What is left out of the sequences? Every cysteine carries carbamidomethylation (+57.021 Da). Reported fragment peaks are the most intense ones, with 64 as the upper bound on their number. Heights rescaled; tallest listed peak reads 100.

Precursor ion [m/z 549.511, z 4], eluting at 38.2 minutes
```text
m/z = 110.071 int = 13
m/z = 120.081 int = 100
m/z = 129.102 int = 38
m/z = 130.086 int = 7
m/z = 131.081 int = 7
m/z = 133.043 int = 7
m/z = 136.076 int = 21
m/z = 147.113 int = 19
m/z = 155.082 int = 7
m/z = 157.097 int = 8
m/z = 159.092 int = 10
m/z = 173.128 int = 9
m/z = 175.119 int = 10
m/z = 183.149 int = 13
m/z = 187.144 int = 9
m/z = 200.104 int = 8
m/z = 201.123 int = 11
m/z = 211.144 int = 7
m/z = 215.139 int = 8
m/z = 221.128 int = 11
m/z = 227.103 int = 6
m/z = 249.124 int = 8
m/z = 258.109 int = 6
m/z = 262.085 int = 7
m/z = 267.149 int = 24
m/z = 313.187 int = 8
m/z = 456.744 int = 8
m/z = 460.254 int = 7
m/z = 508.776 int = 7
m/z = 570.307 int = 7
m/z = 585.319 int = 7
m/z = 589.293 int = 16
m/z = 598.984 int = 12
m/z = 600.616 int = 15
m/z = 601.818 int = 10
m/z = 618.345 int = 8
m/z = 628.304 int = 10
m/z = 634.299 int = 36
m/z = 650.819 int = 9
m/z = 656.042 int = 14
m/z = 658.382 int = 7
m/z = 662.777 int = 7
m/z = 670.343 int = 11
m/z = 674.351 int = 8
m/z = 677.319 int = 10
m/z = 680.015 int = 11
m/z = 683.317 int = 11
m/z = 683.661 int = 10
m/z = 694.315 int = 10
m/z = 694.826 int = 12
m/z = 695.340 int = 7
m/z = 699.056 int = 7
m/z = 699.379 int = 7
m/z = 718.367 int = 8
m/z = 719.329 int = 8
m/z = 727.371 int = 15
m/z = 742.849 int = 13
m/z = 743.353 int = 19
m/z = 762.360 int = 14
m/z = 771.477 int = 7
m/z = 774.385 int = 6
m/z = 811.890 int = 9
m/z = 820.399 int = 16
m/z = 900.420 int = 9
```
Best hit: FFTCWNHWGRVGEVGQSK
Confidence in the match: 0.99
Formula: C100H139N29O26S
Calculated monoisotopic mass: 2194.0167 Da
Share of listed intensity explained: 51%
Precursor neutral mass: 2194.015 Da
Fragment annotation: imm(H) (110.071) | imm(F) (120.081) | y1-H2O+ (129.102) | y1-NH3+ (130.086) | imm(C(cam)) (133.043) | y1+ (147.113) | int. VG (157.097) | imm(W) (159.092) | int. FT-CO (221.128) | int. FT (249.124) | int. TC (262.085) | a2+ (267.149) | y10++ (508.776) | y15+++ (600.616) | y11++ (601.818) | y16+++ (634.299) | y12++ (670.343) | y17+++ (683.317) | y13-H2O++ (718.367) | y13++ (727.371) | y14-NH3++ (811.890) | y14++ (820.399) | y15++ (900.420)

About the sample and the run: Recorded for this sample: run type: standard. Ions fragmented via HCD. Sample: chemically synthesised peptides.